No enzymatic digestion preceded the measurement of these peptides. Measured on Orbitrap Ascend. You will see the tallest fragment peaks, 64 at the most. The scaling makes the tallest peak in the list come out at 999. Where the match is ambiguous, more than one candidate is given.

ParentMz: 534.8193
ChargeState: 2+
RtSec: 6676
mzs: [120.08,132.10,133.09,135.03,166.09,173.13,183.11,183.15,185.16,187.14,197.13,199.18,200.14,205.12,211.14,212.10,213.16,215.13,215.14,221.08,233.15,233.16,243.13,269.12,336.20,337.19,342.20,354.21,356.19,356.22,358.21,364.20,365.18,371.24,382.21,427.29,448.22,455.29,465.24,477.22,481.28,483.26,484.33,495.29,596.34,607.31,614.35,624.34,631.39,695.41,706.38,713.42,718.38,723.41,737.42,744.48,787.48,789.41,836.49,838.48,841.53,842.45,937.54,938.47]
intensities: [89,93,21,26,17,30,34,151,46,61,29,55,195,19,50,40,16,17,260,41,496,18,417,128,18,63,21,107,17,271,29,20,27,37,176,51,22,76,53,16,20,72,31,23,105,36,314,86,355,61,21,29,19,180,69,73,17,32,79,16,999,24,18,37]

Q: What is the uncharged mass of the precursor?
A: 1067.624 Da, found by subtracting 1.00728 from the m/z and multiplying the difference by 2.

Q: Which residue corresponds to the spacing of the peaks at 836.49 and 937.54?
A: Observed 101.05, residue mass 101.05, matched to threonine (T).

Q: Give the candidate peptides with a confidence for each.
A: {"LEIVPNGITL": "99%"}

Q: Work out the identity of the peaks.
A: 132.10 is y_1, 215.14 is a_2, 233.15 is y_2, 243.13 is b_2, 269.12 is int PNG, 342.20 is int EIV, 356.22 is b_3, 382.21 is int PNGI, 427.29 is a_4, 455.29 is b_4, 483.26 is int PNGIT, 596.34 is y_6-H2O, 614.35 is y_6, 695.41 is y_7-H2O, 706.38 is b_7-NH3, 713.42 is y_7, 723.41 is b_7, 836.49 is b_8, 937.54 is b_9